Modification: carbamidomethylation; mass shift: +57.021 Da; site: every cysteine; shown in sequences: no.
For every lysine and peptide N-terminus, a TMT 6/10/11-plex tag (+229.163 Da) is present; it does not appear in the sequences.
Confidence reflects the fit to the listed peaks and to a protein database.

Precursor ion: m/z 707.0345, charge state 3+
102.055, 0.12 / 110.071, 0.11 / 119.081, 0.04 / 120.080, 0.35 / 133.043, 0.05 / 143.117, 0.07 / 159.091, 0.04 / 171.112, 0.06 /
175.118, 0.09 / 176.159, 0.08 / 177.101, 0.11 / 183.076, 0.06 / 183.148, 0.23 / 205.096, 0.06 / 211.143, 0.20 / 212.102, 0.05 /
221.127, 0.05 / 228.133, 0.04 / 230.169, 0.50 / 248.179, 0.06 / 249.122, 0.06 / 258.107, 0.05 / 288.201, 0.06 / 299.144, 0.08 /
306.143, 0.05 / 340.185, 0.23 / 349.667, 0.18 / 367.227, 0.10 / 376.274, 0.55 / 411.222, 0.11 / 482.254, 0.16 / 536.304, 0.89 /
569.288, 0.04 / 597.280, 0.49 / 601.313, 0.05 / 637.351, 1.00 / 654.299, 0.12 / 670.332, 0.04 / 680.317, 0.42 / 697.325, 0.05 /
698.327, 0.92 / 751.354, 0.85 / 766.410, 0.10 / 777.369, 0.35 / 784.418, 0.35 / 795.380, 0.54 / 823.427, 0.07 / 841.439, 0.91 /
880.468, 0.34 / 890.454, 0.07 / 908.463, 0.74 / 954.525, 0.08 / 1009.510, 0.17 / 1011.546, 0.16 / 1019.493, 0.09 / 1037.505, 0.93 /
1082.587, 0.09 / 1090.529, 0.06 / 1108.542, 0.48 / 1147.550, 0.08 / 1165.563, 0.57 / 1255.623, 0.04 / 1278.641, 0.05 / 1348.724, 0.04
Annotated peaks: 102.055: immonium E, 110.071: immonium H, 120.080: immonium F, 133.043: immonium C(cam), 143.117: int GL-CO, 171.112: int GL, 177.101: int GF-CO, 183.148: int PL-CO, 205.096: int GF, 211.143: int PL, 221.127: int FT-CO, 228.133: int GLG, 230.169: whole tag, 249.122: int FT, 258.107: int EAG, 299.144: b3 2+, 306.143: int GFT, 340.185: int PLE, 349.667: b4 2+, 367.227: b1, 376.274: y1, 411.222: int PLEA, 482.254: b2, 536.304: y2, 569.288: a3, 597.280: b3, 637.351: y3, 670.332: a4, 680.317: b4-H2O, 698.327: b4, 766.410: y4-H2O, 777.369: b5-H2O, 784.418: y4, 795.380: b5, 823.427: y5-H2O, 841.439: y5, 880.468: a6, 890.454: b6-H2O, 908.463: b6, 954.525: y6, 1009.510: a7, 1011.546: y7, 1019.493: b7-H2O, 1037.505: b7, 1082.587: y8, 1090.529: b8-H2O, 1108.542: b8, 1147.550: b9-H2O, 1165.563: b9, 1278.641: b10
Likeliest peptide: HDDTPLEAGLGFTCK
ID confidence: very high, 99%
Modified residues: only the fixed ones
Molecular formula: C87[13C]8H149N21[15N]2O29S
Monoisotopic mass: 2118.0821 Da
Error: -0.2 ppm
Cleavages seen: 14 of 14
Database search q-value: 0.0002
Measured neutral mass: 2118.082 Da

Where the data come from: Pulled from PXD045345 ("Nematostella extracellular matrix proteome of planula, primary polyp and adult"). Organism(s): Nematostella vectensis. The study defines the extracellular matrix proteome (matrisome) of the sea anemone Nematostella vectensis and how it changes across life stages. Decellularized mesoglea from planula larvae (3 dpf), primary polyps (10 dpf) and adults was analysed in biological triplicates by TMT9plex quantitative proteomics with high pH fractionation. Sample conditions: material: decellularized mesoglea (extracellular matrix). Enzymatic digestion was performed using trypsin. Mass spectrometer: Q Exactive.